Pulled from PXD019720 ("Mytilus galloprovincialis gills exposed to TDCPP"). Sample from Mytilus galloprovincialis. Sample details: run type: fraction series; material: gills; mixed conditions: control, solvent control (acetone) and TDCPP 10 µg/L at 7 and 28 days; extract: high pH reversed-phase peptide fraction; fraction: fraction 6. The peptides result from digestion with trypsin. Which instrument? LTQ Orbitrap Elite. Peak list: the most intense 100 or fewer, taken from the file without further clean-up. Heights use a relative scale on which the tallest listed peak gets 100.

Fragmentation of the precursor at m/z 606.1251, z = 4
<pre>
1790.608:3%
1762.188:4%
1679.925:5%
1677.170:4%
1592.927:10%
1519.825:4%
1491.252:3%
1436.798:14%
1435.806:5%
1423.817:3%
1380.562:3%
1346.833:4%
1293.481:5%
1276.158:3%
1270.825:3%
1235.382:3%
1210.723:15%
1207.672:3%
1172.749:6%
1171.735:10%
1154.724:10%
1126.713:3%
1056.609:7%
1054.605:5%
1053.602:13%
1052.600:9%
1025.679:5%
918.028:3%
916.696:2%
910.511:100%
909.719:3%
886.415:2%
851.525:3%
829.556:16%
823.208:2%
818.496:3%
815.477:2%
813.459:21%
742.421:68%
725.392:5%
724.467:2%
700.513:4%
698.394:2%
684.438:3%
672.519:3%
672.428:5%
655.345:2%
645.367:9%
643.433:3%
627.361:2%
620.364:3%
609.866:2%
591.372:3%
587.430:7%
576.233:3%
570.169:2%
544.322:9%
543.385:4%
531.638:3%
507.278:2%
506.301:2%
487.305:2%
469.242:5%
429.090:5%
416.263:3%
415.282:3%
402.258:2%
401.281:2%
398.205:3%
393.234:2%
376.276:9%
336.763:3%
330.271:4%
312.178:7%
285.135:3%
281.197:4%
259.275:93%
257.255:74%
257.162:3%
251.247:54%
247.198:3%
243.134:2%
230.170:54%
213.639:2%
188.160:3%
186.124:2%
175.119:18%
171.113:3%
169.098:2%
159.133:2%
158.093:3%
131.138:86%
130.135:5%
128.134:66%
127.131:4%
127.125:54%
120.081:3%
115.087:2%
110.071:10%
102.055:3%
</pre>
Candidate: [TMT6plex]-K[TMT6plex]IEPVEK[TMT6plex]PAPTGAAAVR [confident]
Modified residues: a TMT 6/10/11-plex tag on the N-terminus, a TMT 6/10/11-plex tag on K1 and a TMT 6/10/11-plex tag on K7; Elemental formula: C101[13C]12H192N25[15N]3O29; Precursor mass error: -0.4 ppm; Explained intensity: 54%; Backbone bonds with an ion: 13 of 16; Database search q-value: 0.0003; From protein: DNA-repair protein XRCC1 (MGAL_10B029532, A0A8B6CU36); Position in protein: 148-164; Protein's organism: Mytilus galloprovincialis; Measured neutral mass: 2420.471 Da; Order not fixed by the main ion series: P4-V5, A14-V16
Ion assignments:
y10	910.51
reporter	131.14
y8	742.42
reporter	128.13
cleaved tag	230.17
reporter	127.13
y9	813.46
y1	175.12
b3	829.56
y14	1592.93
b6	1154.72
y7	645.37
y6	544.32
b1	587.43
reporter	130.14
int(PTGAAA)	469.24
b5	1025.68
y8-NH3	725.39
reporter	127.13
b2	700.51
int(PTGAA)	398.21
y2-NH3	257.16
b3^2	415.28
y4	416.26
int(PVEK[TMT6plex]PA)	851.53
y1-NH3	158.09
y16^2	918.03
a2	672.52
imm E	102.06
y7-H2O	627.36
y5	487.31